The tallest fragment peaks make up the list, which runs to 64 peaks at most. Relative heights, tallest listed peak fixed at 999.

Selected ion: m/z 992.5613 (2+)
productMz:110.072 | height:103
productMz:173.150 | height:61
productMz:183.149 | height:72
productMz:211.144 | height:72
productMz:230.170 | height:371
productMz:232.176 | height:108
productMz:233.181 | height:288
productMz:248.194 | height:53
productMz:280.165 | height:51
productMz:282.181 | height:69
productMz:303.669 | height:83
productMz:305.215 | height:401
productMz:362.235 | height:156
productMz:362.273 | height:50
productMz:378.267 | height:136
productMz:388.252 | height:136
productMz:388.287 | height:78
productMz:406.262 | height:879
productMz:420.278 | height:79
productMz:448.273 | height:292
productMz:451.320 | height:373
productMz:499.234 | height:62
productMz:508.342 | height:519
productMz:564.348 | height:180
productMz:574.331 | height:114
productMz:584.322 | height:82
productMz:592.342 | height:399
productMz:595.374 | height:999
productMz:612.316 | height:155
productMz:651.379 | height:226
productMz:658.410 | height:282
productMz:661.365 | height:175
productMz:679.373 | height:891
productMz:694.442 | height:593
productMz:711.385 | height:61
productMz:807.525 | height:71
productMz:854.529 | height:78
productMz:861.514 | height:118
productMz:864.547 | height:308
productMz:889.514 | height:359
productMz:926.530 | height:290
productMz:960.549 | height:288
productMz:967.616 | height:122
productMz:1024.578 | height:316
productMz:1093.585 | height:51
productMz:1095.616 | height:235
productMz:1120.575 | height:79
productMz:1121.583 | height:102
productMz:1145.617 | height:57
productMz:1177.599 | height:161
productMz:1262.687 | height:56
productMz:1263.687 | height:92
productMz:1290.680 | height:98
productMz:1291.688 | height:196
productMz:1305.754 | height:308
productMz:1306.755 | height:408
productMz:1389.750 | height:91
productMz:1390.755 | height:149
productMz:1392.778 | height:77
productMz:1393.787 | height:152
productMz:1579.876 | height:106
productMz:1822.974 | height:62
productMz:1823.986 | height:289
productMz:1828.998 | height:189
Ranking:
1. [TMTpro]-TWSPLAC[Carbamidomethyl]GIVSGK[TMTpro] | 99%
Chemical formula: C77[13C]14H148N18[15N]4O24S | Calculated mass: 1983.1109 Da | Intensity explained: 70% | Bond coverage: 11 of 12 | Organism: Homo sapiens | Neutral mass: 1983.108 Da | Order not shown by the fragments: P4-L5
Labelled peaks:
595.374 → y3
679.373 → b3
406.262 → b1
694.442 → y4
508.342 → y2
1306.755 → y10+i
305.215 → tag ion
592.342 → b2
451.320 → y1
889.514 → b5
1024.578 → y7
1305.754 → y10
864.547 → y6
960.549 → b6
1095.616 → y8
651.379 → a3
564.348 → a2
661.365 → b3-H2O
1177.599 → b8
612.316 → int(PLAC[Carbamidomethyl]GI)
1390.755 → b10+i
378.267 → a1
861.514 → a5
574.331 → b2-H2O
1121.583 → b7+i
1290.680 → b9
1389.750 → b10
1120.575 → b7
1392.778 → y11
211.144 → int(PL)
183.149 → int(PL-CO)
807.525 → y5
282.181 → int(PLA)
499.234 → int(PLAC[Carbamidomethyl]G)
1262.687 → a9

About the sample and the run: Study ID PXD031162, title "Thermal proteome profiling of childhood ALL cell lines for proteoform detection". Derived from Homo sapiens. The sample: material: cells; health: childhood B cell precursor acute lymphoblastic leukemia; extract: soluble protein after heat treatment; fraction: 56. The digestion used trypsin. Recorded with HCD fragmentation (instrument: Q Exactive HF).